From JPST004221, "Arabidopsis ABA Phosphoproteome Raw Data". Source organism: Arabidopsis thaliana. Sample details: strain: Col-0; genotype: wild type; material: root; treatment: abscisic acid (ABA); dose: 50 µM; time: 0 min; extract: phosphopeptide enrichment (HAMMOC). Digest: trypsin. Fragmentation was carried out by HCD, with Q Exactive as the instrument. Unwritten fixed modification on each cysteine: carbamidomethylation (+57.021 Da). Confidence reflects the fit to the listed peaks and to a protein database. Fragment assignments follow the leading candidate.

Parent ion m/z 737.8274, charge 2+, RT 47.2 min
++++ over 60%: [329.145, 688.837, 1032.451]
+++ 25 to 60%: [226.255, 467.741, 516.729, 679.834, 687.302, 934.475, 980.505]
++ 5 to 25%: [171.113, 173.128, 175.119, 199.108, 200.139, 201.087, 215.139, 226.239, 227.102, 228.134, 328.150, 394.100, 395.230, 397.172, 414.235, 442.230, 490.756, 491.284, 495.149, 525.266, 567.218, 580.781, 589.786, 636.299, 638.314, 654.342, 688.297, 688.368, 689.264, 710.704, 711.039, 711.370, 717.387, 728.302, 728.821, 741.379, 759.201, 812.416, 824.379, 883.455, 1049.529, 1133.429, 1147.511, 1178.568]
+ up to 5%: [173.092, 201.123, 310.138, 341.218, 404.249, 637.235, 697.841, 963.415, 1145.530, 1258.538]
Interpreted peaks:
y4	404.249
y5 +S	491.284
y6 +Y	654.342
y7 +S	741.379
y8 +A	812.416
y9 +A	883.455
y9++	442.230
y10 +P	980.505
y10++	490.756
y11 +S(+79.97)	1147.511
y13++ +PE	687.302
b2 +TP	199.108
b3 +E	328.150
b4 +S(+79.97)	495.149
y11-H3PO4	1049.529
y11-H3PO4++	525.266
y12-H3PO4	1178.568
y12-H2O	1258.538
y12-H3PO4++	589.786
y13-H3PO4++	638.314
b3-H2O	310.138
b4-H3PO4	397.172
b7-H3PO4	636.299
a2	171.113
p-H3PO4++	688.837
p-H2O++	728.821
PE internal	227.102
PES(+79.97) internal	394.100
Ranking:
- TPES(+79.97)PAASYSSGLK [99%]
Calculated mass: 1473.6389 Da; Mass error: +0.9 ppm; Bonds covered: 10 of 13; Measured neutral mass: 1473.640 Da